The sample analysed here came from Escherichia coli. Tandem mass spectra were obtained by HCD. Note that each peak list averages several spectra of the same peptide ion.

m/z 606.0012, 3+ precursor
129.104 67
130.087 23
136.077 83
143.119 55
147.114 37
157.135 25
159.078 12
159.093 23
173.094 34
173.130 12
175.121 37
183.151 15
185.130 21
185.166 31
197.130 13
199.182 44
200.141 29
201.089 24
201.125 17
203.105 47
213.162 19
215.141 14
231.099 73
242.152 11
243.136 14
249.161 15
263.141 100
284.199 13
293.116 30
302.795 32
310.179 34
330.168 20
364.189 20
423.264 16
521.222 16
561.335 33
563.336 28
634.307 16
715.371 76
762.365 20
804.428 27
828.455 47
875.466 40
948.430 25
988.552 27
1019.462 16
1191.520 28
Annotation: 147.114 [y1] | 310.179 [y2] | 423.264 [y3] | 715.371 [y5] | 828.455 [y6] | 200.141 [b2] | 804.428 [b8] | 875.466 [b9] | 988.552 [b10] | 129.104 [y1-H2O] | 130.087 [y1-NH3] | 242.152 [int. GAL] | 136.077 [immonium Y]
Leading candidate: KAYVVGEGALIYELYK [0.99]
Mods: none; Elemental formula: C87H134N18O24; Calculated monoisotopic mass: 1814.9818 Da; Explained intensity: 35%